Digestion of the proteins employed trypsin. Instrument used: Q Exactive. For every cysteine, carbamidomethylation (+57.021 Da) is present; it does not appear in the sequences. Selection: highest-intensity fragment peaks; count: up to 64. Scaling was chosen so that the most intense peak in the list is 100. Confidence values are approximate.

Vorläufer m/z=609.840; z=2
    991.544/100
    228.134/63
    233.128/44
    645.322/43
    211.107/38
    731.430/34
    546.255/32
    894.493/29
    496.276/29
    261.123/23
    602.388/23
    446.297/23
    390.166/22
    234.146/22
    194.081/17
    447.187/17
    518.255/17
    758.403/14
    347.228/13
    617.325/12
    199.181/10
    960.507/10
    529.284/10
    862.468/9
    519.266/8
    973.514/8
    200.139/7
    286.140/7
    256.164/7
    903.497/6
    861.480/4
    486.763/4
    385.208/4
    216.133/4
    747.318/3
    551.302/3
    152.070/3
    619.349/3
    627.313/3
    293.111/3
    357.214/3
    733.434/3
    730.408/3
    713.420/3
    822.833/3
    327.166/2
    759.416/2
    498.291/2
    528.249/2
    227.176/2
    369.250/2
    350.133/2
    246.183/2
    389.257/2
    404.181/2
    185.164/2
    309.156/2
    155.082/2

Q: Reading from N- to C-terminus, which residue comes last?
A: Lysine (K)

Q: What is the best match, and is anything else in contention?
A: VQPYEGVVISK, 0.99

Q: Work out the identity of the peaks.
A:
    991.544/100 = y9
    228.134/63 = b2
    233.128/44 = PY-CO internal
    645.322/43 = PYEGVV internal
    211.107/38 = b2-NH3
    731.430/34 = y7
    546.255/32 = PYEGV internal
    894.493/29 = y8
    496.276/29 = y9(2+)
    261.123/23 = PY internal
    602.388/23 = y6
    446.297/23 = y4
    390.166/22 = PYE internal
    234.146/22 = y2
    194.081/17 = unknown
    447.187/17 = PYEG internal
    518.255/17 = unknown
    758.403/14 = unknown
    347.228/13 = y3
    617.325/12 = unknown
    199.181/10 = unknown
    960.507/10 = unknown
    529.284/10 = unknown
    862.468/9 = unknown
    519.266/8 = unknown
    973.514/8 = unknown
    200.139/7 = a2
    286.140/7 = EGV internal
    256.164/7 = GVV internal
    903.497/6 = unknown
    861.480/4 = unknown
    486.763/4 = unknown
    385.208/4 = EGVV internal
    216.133/4 = y2-H2O
    747.318/3 = unknown
    551.302/3 = y10-H2O(2+)
    152.070/3 = unknown
    619.349/3 = unknown
    627.313/3 = unknown
    293.111/3 = YE internal
    357.214/3 = y7-H2O(2+)
    733.434/3 = unknown
    730.408/3 = unknown
    713.420/3 = y7-H2O
    822.833/3 = unknown
    327.166/2 = unknown
    759.416/2 = unknown
    498.291/2 = unknown
    528.249/2 = unknown
    227.176/2 = unknown
    369.250/2 = GVVI internal
    350.133/2 = YEG internal
    246.183/2 = unknown
    389.257/2 = unknown
    404.181/2 = unknown
    185.164/2 = unknown
    309.156/2 = unknown
    155.082/2 = unknown

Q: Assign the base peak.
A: m/z 991.544: y9, the last 9 residues (PYEGVVISK), charge 1+.

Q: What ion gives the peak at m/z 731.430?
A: Assignment for m/z 731.430: y7, i.e. the last 7 residues (EGVVISK), charge 1+.